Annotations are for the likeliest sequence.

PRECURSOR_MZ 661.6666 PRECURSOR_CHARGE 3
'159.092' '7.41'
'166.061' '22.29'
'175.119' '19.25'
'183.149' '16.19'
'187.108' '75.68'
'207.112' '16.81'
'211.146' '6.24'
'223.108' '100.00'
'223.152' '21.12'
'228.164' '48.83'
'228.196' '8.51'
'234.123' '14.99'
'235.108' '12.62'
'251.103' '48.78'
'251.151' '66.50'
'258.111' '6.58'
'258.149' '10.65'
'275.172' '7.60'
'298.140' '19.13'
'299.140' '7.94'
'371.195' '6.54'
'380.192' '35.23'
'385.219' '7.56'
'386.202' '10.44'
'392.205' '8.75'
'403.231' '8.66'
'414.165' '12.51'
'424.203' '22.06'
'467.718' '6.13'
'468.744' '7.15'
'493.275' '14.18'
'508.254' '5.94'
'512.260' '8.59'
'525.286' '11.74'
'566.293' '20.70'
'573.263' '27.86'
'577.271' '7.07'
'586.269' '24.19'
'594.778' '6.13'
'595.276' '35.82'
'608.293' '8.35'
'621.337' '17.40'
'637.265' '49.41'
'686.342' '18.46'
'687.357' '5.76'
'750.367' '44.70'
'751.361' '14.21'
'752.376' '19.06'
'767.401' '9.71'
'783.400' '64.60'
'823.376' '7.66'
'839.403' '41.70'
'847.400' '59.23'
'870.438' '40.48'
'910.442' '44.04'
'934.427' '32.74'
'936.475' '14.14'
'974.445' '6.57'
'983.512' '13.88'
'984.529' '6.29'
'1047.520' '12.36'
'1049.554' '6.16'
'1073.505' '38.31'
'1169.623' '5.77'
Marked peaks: 175.119 = y1 +R, 637.265 = y5, 847.400 = y7 +PL, 424.203 = y7 2+, 934.427 = y8 +S, 467.718 = y8 2+, 1047.520 = y9 +L, 251.151 = b2 +LH, 380.192 = b3 +E, 493.275 = b4 +L, 621.337 = b5 +Q, 750.367 = b6 +E, 936.475 = b7 +K[Carboxymethyl], 468.744 = b7 2+, 1049.554 = b8 +L, 525.286 = b8 2+, 573.263 = y5-CH4SO, 686.342 = y6-CH4SO, 783.400 = y7-CH4SO, 392.205 = y7-CH4SO 2+, 983.512 = y9-CH4SO, 1169.623 = y10-CH4SO, 223.152 = a2, 371.195 = int. ELQ, 508.254 = int. HELQ
Peptide: LHELQEK[Carboxymethyl]LSPLGEEM[Oxidation]R
Chance of being right: 75%
Measured neutral mass: 1981.978 Da

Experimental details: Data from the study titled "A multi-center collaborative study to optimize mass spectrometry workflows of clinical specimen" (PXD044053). The material is from Homo sapiens. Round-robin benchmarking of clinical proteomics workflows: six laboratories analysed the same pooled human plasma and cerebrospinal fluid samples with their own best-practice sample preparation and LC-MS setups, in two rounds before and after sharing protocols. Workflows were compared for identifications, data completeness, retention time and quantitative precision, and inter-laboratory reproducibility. The proteins were cleaved with trypsin. The fragmentation method was HCD.